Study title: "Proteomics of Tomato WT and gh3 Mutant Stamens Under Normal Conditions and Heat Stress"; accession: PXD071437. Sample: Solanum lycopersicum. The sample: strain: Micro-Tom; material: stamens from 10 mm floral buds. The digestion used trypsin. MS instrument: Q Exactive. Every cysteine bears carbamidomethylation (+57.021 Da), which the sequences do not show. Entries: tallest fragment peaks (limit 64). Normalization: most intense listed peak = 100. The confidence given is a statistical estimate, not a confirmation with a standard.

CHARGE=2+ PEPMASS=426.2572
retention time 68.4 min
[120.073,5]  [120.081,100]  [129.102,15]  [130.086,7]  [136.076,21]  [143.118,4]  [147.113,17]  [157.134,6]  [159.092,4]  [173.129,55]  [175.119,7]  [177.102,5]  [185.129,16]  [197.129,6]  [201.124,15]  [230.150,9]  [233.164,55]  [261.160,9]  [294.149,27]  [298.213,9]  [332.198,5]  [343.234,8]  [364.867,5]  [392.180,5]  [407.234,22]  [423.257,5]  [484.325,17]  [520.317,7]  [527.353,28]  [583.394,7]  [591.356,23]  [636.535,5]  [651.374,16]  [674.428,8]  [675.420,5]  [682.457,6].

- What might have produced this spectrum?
  LFAILM[Oxidation]K
Reliability: secure

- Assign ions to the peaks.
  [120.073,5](?)  [120.081,100](imm(F))  [129.102,15](y1-H2O)  [130.086,7](y1-NH3)  [136.076,21](?)  [143.118,4](?)  [147.113,17](y1)  [157.134,6](int AI-CO)  [159.092,4](?)  [173.129,55](?)  [175.119,7](?)  [177.102,5](?)  [185.129,16](int AI)  [197.129,6](?)  [201.124,15](?)  [230.150,9](y2-CH4SO)  [233.164,55](a2)  [261.160,9](b2)  [294.149,27](y2)  [298.213,9](int AIL)  [332.198,5](b3)  [343.234,8](y3-CH4SO)  [364.867,5](?)  [392.180,5](?)  [407.234,22](y3)  [423.257,5](?)  [484.325,17](?)  [520.317,7](y4)  [527.353,28](y5-CH4SO)  [583.394,7](?)  [591.356,23](y5)  [636.535,5](?)  [651.374,16](?)  [674.428,8](y6-CH4SO)  [675.420,5](?)  [682.457,6](?).

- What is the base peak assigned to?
  The signal at m/z 120.081 corresponds to imm(F), namely the immonium ion of phenylalanine.

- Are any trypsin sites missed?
  No missed sites.

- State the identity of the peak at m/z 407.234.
  The annotation at m/z 407.234 is y3, which stands for the last 3 residues (LMK), charge 1+.